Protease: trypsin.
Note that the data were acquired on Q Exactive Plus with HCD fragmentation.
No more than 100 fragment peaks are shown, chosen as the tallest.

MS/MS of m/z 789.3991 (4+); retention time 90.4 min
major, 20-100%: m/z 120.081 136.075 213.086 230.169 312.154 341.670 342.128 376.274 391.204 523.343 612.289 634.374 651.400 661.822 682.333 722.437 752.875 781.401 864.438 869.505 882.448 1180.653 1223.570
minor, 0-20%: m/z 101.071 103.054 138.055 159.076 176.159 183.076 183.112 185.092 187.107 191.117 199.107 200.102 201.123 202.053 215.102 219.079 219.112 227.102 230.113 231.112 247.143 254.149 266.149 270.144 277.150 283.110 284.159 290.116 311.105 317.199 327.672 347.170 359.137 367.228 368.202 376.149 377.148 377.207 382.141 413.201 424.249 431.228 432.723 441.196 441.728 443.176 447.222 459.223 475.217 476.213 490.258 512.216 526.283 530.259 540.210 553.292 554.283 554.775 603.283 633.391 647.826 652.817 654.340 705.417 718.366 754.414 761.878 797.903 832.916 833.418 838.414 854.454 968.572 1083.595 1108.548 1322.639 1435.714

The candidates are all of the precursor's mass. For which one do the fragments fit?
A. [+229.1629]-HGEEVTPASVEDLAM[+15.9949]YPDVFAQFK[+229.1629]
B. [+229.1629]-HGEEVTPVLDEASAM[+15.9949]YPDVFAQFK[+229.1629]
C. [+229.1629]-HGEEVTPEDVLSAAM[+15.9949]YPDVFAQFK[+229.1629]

C ([+229.1629]-HGEEVTPEDVLSAAM[+15.9949]YPDVFAQFK[+229.1629]). b and y ions with a match: 20 for A, 22 for B and 29 for C.

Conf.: 99%
Peaks accounted for: {"y1": 376.27, "y2": 523.34, "y3": 651.40, "y4": 722.44, "y5": 869.51, "y6": 968.57, "y7": 1083.60, "y8": 1180.65, "b1": 367.23, "b2": 424.25, "b3": 553.29, "b3(2+)": 277.15, "b4": 682.33, "b4(2+)": 341.67, "b5": 781.40, "b5(2+)": 391.20, "b6": 882.45, "b6(2+)": 441.73, "b7(2+)": 490.26, "b8": 1108.55, "b8(2+)": 554.78, "b9": 1223.57, "b9(2+)": 612.29, "b10": 1322.64, "b10(2+)": 661.82, "b11": 1435.71, "b11(2+)": 718.37, "b12(2+)": 761.88, "b14(2+)": 832.92, "y3-H2O": 633.39, "y3-NH3": 634.37, "y4-NH3": 705.42, "b6-H2O": 864.44, "b6-H2O(2+)": 432.72, "b9-H2O(2+)": 603.28, "b10-H2O(2+)": 652.82, "b12-H2O(2+)": 752.88, "a4": 654.34, "a6": 854.45, "SA internal": 159.08, "VT-H2O internal": 183.11, "PD-CO internal": 185.09, "DV-CO internal": 187.11, "FA-CO internal": 191.12, "TP internal": 199.11, "AQ internal": 200.10, "VT internal": 201.12, "PD internal": 213.09, "DV internal": 215.10, "AM[+15.9949] internal": 219.08, "FA internal": 219.11, "PE internal": 227.10, "SAA internal": 230.11, "VF internal": 247.14, "M[+15.9949]Y-CO internal": 283.11, "AAM[+15.9949] internal": 290.12, "M[+15.9949]Y internal": 311.11, "PDV internal": 312.15, "PED internal": 342.13, "FAQ internal": 347.17, "YPD internal": 376.15, "SAAM[+15.9949] internal": 377.15, "AM[+15.9949]Y internal": 382.14, "PEDV internal": 441.20, "TPED internal": 443.18, "PDVF internal": 459.22, "YPDV internal": 475.22, "PDVFA internal": 530.26, "PEDVL internal": 554.28, "immonium Q": 101.07, "immonium F": 120.08, "immonium Y": 136.08, "cleaved tag": 230.17, "b14(2+) 13C": 833.42}